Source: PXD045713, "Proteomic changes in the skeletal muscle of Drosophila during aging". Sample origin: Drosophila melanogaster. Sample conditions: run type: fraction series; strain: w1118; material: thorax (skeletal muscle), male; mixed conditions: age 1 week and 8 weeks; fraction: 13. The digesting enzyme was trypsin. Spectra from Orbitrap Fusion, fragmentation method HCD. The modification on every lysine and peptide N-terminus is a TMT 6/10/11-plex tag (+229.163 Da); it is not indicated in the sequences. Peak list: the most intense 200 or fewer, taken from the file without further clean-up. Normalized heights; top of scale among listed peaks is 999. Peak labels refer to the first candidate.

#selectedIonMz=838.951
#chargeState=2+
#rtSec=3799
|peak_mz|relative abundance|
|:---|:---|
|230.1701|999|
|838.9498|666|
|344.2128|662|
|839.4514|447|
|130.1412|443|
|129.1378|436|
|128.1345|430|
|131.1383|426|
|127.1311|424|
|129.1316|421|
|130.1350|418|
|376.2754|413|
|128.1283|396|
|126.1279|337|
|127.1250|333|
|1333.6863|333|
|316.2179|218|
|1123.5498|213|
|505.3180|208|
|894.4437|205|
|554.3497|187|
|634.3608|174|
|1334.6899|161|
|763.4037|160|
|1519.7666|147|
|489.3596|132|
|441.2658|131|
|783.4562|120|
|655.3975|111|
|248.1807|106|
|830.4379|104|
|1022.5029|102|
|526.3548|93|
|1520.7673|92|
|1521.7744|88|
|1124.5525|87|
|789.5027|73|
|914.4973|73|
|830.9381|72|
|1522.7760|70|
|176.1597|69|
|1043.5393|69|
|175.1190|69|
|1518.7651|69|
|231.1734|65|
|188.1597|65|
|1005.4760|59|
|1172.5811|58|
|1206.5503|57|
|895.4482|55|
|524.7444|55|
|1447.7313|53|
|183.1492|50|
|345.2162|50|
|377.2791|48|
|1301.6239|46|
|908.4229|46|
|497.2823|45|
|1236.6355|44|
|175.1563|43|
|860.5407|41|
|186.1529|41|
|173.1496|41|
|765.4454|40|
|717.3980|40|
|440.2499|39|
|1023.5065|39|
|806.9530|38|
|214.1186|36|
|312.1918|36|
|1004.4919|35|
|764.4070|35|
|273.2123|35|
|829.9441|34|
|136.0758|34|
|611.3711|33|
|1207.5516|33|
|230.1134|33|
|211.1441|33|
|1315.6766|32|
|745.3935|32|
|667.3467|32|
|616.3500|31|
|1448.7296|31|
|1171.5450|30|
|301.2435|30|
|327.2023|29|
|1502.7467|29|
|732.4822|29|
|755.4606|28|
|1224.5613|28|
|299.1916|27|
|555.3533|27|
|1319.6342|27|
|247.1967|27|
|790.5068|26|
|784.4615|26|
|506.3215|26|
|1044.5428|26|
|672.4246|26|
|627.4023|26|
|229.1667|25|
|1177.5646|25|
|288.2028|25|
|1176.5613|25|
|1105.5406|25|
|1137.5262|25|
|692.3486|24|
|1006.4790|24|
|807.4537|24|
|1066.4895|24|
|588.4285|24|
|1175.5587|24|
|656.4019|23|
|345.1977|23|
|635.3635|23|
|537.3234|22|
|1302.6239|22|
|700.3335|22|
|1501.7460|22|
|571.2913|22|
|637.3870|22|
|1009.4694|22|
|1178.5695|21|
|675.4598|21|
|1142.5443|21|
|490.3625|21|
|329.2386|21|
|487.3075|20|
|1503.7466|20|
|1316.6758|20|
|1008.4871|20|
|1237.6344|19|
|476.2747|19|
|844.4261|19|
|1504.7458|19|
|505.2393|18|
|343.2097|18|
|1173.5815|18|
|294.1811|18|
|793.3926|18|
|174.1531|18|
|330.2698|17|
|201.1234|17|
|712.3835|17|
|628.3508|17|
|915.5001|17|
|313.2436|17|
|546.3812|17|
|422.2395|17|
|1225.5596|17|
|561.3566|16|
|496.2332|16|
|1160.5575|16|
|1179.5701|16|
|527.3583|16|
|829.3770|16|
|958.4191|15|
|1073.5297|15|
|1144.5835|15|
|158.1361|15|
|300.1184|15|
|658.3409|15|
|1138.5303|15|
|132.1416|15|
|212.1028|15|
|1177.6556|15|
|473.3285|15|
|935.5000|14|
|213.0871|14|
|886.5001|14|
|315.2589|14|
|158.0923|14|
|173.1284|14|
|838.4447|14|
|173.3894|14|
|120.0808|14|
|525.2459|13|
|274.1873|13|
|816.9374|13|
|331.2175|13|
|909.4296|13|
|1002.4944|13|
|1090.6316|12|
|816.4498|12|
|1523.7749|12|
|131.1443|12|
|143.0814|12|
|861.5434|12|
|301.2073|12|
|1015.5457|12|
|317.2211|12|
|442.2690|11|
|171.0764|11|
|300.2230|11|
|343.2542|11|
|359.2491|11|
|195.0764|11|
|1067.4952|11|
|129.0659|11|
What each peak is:
376.2754,y(1)
505.3180,y(2)
634.3608,y(3)
763.4037,y(4)
894.4437,y(5)
1022.5029,y(6)
1123.5498,y(7)
1236.6355,y(8)
1333.6863,y(9)
667.3467,y(9)²⁺
344.2128,b(1)
441.2658,b(2)
554.3497,b(3)
655.3975,b(4)
783.4562,b(5)
914.4973,b(6)
1043.5393,b(7)
1172.5811,b(8)
1301.6239,b(9)
359.2491,y(1)-NH3
487.3075,y(2)-H2O
616.3500,y(3)-H2O
745.3935,y(4)-H2O
1004.4919,y(6)-H2O
1005.4760,y(6)-NH3
1105.5406,y(7)-H2O
1315.6766,y(9)-H2O
658.3409,y(9)-H2O²⁺
537.3234,b(3)-NH3
637.3870,b(4)-H2O
765.4454,b(5)-H2O
316.2179,a(1)
526.3548,a(3)
627.4023,a(4)
755.4606,a(5)
886.5001,a(6)
1015.5457,a(7)
1144.5835,a(8)
829.9441,p-H2O²⁺
830.4379,p-NH3²⁺
838.9498,p²⁺
183.1492,internal-PL-CO
211.1441,internal-PL
212.1028,internal-TQ-H2O
230.1134,internal-TQ
294.1811,internal-PLT-H2O
312.1918,internal-PLT
440.2499,internal-PLTQ
571.2913,internal-PLTQM
700.3335,internal-PLTQME
230.1701,whole tag
126.1279,reporter ion
127.1250,reporter ion
127.1311,reporter ion
128.1283,reporter ion
128.1345,reporter ion
129.1316,reporter ion
129.1378,reporter ion
130.1350,reporter ion
130.1412,reporter ion
131.1383,reporter ion
131.1443,reporter ion
132.1416,reporter ion iso1
231.1734,whole tag iso1
317.2211,a(1) iso1
345.2162,b(1) iso1
377.2791,y(1) iso1
442.2690,b(2) iso1
506.3215,y(2) iso1
527.3583,a(3) iso1
555.3533,b(3) iso1
635.3635,y(3) iso1
656.4019,b(4) iso1
764.4070,y(4) iso1
784.4615,b(5) iso1
830.9381,p-NH3²⁺ iso1
839.4514,p²⁺ iso1
895.4482,y(5) iso1
915.5001,b(6) iso1
1006.4790,y(6)-NH3 iso1
1023.5065,y(6) iso1
1044.5428,b(7) iso1
1124.5525,y(7) iso1
1173.5815,b(8) iso1
1237.6344,y(8) iso1
1302.6239,b(9) iso1
1316.6758,y(9)-H2O iso1
1334.6899,y(9) iso1
Best match: NPLTQMEEEK
Certainty: almost certain
Chemical formula: C66[13C]8H123N15[15N]2O24S; Calculated monoisotopic mass: 1675.8857 Da; Share of listed intensity explained: 78%; Backbone bonds with an ion: 9 of 9; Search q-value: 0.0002; From protein: Protein peanut (pnut, P40797); Taxon: Drosophila melanogaster; Observed mass: 1675.887 Da
Further peaks fit a co-eluting peptide: VM(+15.99)TDTDTGASISTEAGGSVLK, 3+, precursor 838.77. Ions: b(2) 476.2747, y(2) 489.3596, y(3) 588.4285, y(4) 675.4598, b(4) 692.3486, y(5) 732.4822, y(6) 789.5027, b(5) 793.3926, y(7) 860.5407, b(6) 908.4229, b(7) 1009.4694, b(8) 1066.4895, y(9) 1090.6316, b(9) 1137.5262, y(10) 1177.6556, b(10) 1224.5613